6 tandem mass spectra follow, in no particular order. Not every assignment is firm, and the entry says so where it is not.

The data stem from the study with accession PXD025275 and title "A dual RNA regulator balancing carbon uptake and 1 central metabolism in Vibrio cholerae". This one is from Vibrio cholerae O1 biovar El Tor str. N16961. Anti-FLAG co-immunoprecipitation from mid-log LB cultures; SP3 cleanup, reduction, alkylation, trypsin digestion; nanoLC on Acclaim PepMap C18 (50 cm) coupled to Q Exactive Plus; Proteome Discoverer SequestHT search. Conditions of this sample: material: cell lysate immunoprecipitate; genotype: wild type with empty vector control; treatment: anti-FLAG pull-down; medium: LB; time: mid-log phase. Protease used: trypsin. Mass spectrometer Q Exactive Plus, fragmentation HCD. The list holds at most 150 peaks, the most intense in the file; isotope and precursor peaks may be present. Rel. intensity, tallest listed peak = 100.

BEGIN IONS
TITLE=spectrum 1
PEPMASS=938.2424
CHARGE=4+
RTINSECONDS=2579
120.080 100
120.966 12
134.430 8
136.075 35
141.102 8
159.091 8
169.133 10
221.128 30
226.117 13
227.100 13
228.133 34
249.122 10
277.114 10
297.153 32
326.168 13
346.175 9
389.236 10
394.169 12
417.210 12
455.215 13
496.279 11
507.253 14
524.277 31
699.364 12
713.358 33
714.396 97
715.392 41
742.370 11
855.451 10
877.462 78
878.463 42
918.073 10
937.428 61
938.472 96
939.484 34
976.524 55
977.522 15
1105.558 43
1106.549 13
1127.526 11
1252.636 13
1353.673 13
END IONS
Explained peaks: y3 +ELK (389.24); y6 +PEV (714.40); y7 +Y (877.46); y8 +V (976.52); y9 +E (1105.56); y10 +F (1252.64); y11 +T (1353.67); b2 +IN (228.13); b6 (524.28); b6-NH3 (507.25); a6 (496.28); TF-CO internal (221.13); PAG internal (226.12); PE internal (227.10); TF internal (249.12); FE internal (277.11); PAGA internal (297.15); PVE internal (326.17); PTF internal (346.18); APTF internal (417.21); imm. F (120.08); imm. Y (136.08); y7 13C (878.46); y8 13C (977.52)
Proposed peptides:
#1 INPAGAPTFAPVEIGEGKDLVFTATFEVYPEVELK as its M+1 isotope: 0.90
Explained intensity: 64%; Backbone bonds with an ion: 9 of 34; Protein: Trigger factor (tig, Q9KQS5); Protein positions: 84-118; Protein's organism: Vibrio cholerae; Observed mass: 3748.940 Da (M+1 peak)

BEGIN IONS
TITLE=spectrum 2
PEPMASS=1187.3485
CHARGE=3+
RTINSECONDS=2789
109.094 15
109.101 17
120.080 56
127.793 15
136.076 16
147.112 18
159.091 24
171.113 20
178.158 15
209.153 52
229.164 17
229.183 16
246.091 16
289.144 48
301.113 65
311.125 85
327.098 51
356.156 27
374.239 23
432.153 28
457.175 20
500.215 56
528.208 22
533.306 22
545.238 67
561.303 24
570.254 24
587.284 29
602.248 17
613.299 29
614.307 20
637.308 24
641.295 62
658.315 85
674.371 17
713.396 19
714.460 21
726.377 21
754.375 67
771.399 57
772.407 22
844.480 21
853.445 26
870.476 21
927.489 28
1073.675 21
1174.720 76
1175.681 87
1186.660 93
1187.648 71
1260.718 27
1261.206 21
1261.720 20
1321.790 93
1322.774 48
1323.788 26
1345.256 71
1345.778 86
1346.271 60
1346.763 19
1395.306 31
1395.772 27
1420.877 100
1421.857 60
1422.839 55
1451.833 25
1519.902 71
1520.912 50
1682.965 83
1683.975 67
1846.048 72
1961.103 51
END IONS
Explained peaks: y1 +K (147.11); y3 +NL (374.24); y6 +RAL (714.46); y9 +FVI (1073.68); y10 +T (1174.72); y11 +F (1321.79); y12 +V (1420.88); y13 +V (1519.90); y14 +Y (1682.97); y15 +Y (1846.05); y24^2+ (1345.26); b3 +ADN (301.11); b4 +M (432.15); b5 +L (545.24); b6 +L (658.32); b7 +L (771.40); b8 +V (870.48); b9 +G (927.49); b5-NH3 (528.21); b6-NH3 (641.30); b7-NH3 (754.38); b8-NH3 (853.45); GL internal (171.11); NM internal (246.09); imm. F (120.08); imm. Y (136.08); b7 13C (772.41); y13 13C (1520.91); y14 13C (1683.98)
Proposed peptides:
#1 ADNMLLLVGLGIGYAVLYYVVFTFVIRALNLK as its M+1 isotope: 0.90
Explained intensity: 48%; Backbone bonds with an ion: 17 of 31; Protein: PTS system glucose-specific EIICB component (VC_2013, Q9KQI5); Protein positions: 373-404; Protein's organism: Vibrio cholerae; Observed mass: 3559.024 Da (M+1 peak)

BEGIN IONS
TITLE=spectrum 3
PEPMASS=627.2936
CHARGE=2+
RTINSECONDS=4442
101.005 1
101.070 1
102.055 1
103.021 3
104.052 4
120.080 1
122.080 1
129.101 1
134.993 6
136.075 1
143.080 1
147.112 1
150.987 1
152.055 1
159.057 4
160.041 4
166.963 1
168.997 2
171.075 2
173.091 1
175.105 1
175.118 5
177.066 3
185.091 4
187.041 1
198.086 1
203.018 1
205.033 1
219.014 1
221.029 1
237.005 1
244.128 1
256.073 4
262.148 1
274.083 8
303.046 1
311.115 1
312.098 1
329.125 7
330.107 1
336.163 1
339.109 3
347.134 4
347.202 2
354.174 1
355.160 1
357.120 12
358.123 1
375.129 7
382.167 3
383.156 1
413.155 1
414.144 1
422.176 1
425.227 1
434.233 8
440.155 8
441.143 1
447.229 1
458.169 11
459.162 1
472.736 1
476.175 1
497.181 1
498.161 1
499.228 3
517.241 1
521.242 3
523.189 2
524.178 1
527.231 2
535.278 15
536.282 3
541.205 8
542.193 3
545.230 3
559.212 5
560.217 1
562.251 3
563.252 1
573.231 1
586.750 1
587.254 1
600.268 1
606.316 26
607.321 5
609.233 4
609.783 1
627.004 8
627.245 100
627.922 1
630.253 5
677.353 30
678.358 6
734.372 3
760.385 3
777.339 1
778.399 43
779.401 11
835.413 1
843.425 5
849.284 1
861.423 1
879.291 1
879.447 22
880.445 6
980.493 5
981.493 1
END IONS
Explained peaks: y1 +R (175.12); y3 +TA (347.20); y4 +S (434.23); y5 +T (535.28); y6 +A (606.32); y7 +A (677.35); y8 +T (778.40); y9 +T (879.45); y10 +T (980.49); b1 +[Formyl]-M (160.04); b2 +N (274.08); b3 +T (375.13); b4 +T (476.18); y8-H2O (760.39); b2-H2O (256.07); b3-H2O (357.12); b4-H2O (458.17); b5-H2O (559.21); b6-H2O (630.25); a3 (347.13); AA internal (143.08); TA internal (173.09); TAA internal (244.13); imm. M (104.05); b3-H2O 13C (358.12); y5 13C (536.28); b5-H2O 13C (560.22); y6 13C (607.32); y7 13C (678.36); y8 13C (779.40); y9 13C (880.45); y10 13C (981.49)
Proposed peptides:
#1 [Formyl]-MNTTTAATSTAR: 0.90
Mass error: +0.7 ppm; Explained intensity: 51%; Backbone bonds with an ion: 10 of 11; Protein: Serine transporter (VC_1301, Q9KSF5); Protein positions: 1-12; Protein's organism: Vibrio cholerae; Observed mass: 1252.573 Da

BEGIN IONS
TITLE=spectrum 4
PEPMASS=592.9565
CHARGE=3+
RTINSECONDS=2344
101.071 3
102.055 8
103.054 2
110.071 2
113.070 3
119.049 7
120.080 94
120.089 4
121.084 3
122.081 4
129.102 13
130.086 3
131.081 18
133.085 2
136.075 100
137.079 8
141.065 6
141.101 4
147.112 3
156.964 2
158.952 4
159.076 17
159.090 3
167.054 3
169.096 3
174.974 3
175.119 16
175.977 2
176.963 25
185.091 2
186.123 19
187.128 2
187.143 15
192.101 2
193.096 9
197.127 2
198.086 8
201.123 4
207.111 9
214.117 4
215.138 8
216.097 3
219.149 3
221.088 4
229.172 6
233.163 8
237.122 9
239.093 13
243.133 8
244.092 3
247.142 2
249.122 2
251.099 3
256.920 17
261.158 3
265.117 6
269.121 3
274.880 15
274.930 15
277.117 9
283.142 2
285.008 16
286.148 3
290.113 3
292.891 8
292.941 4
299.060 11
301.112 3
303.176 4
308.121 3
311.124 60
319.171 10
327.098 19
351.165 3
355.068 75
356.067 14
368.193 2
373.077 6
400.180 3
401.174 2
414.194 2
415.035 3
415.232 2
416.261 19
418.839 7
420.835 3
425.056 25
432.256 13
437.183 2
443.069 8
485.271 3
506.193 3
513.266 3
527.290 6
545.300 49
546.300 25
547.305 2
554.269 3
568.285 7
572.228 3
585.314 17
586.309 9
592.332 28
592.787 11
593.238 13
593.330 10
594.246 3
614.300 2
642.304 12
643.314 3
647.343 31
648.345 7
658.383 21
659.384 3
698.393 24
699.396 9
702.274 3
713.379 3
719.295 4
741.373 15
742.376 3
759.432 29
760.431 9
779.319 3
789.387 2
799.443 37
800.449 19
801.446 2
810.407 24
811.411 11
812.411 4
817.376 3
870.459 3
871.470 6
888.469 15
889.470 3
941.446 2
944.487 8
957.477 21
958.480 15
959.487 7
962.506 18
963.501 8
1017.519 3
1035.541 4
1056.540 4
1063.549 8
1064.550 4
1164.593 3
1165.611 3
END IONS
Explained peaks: y1 +R (175.12); y3 +GS (319.17); y4 +L (432.26); y6 +TN (647.34); y7 +Y (810.41); y8 +F (957.48); y9 +V (1056.54); y15^3+ (554.27); b2 +NV (214.12); b6 (572.23); b7 +F (719.30); y4-NH3 (415.23); b7-NH3 (702.27); a2 (186.12); DAG internal (244.09); imm. F (120.08); imm. Y (136.08); imm. F 13C (121.08); imm. Y 13C (137.08); a2 13C (187.13); y6 13C (648.35); y7 13C (811.41); y7 13C2 (812.41); y8 13C (958.48); y8 13C2 (959.49)
Proposed peptides:
#1 NVDDAGFVFYTNLGSR as its M+2 isotope: 0.90
Explained intensity: 27%; Backbone bonds with an ion: 10 of 15; Protein: Pyridoxine/pyridoxamine 5'-phosphate oxidase (pdxH, Q9KKM4); Protein positions: 66-81; Protein's organism: Vibrio cholerae; Observed mass: 1775.848 Da (M+2 peak)

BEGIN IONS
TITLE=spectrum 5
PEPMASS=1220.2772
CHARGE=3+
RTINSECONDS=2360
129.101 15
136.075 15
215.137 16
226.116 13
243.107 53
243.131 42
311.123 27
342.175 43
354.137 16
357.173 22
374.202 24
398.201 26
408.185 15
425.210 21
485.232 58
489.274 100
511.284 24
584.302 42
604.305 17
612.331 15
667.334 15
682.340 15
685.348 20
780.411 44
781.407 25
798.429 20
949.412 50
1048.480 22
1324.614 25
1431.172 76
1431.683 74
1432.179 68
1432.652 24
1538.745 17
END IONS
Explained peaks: y4 (489.27); y5 +N[Deamidated] (604.31); y8 +SEE (949.41); y9 +V (1048.48); y11 +YI (1324.61); y25^2+ (1431.17); b2 +LE (243.13); b3 +N (357.17); b4 +Q (485.23); b5 +V (584.30); b6 +T (685.35); b7 +L (798.43); b6-H2O (667.33); b7-H2O (780.41); a2 (215.14); PQ internal (226.12); NQ internal (243.11); NQV internal (342.18); PQTA internal (398.20); PQTAI internal (511.28); PQTAIT internal (612.33); imm. Y (136.08); y25^2+ 13C (1431.68); y25^2+ 13C2 (1432.18)
Proposed peptides:
#1 LENQVTLPQTAITYTLYGDNVYIVSEEN[Deamidated]GEKR: 0.90
Mass error: +1.3 ppm; Explained intensity: 82%; Backbone bonds with an ion: 11 of 31; Protein: Uncharacterized protein (VC_0165, Q9KVI1); Protein positions: 278-309; Protein's organism: Vibrio cholerae; Observed mass: 3657.810 Da

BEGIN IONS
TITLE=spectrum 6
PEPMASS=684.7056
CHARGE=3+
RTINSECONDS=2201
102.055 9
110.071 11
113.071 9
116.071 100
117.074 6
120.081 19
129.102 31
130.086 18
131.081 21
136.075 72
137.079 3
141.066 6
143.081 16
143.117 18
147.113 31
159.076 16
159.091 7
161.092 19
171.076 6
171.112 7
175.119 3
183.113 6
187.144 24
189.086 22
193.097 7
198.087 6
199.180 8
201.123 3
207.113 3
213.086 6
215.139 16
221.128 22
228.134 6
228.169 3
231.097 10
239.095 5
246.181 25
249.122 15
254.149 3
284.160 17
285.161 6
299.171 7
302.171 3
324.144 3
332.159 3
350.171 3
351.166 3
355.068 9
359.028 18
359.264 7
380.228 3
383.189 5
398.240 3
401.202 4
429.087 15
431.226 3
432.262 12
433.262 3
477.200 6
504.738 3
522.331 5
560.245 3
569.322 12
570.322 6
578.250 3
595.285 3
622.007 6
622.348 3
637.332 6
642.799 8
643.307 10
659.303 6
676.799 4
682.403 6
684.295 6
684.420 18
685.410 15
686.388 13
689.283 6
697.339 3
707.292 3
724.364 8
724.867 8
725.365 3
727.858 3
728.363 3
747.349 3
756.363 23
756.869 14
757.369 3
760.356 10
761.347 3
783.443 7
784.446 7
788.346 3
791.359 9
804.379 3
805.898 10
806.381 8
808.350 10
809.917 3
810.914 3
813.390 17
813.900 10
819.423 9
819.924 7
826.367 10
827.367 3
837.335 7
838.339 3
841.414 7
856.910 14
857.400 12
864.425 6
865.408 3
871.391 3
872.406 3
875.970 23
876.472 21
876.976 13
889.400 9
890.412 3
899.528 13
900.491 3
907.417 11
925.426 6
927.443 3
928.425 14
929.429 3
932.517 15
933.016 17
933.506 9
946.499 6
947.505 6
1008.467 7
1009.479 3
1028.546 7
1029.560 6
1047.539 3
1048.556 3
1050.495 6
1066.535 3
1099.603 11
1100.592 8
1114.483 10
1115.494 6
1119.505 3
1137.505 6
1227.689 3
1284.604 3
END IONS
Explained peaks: y1 +K (147.11); y2 +V (246.18); y3 +I (359.26); y4 +Y (522.33); y7 +TLY (899.53); y8 +E (1028.55); y9 +A (1099.60); y10 +K (1227.69); y14^2+ (819.42); y15^2+ +I (875.97); y16^2+ +L (932.52); y16^3+ (622.01); b2 +ST (189.09); b3 +L (302.17); y1-H2O (129.10); y1-NH3 (130.09); y2-H2O (228.17); y14-NH3^2+ (810.91); b2-H2O (171.08); b3-H2O (284.16); a2 (161.09); LIH[Oxidation] internal (380.23); imm. E (102.06); imm. H (110.07); imm. Y (136.08); imm. Y 13C (137.08); b3-H2O 13C (285.16); y14^2+ 13C (819.92); y15^2+ 13C (876.47); y15^2+ 13C2 (876.98); y16^2+ 13C (933.02)
Proposed peptides:
#1 STLIH[Oxidation]AGEKAETLYYIVK: 0.70
Observed mass: 2051.095 Da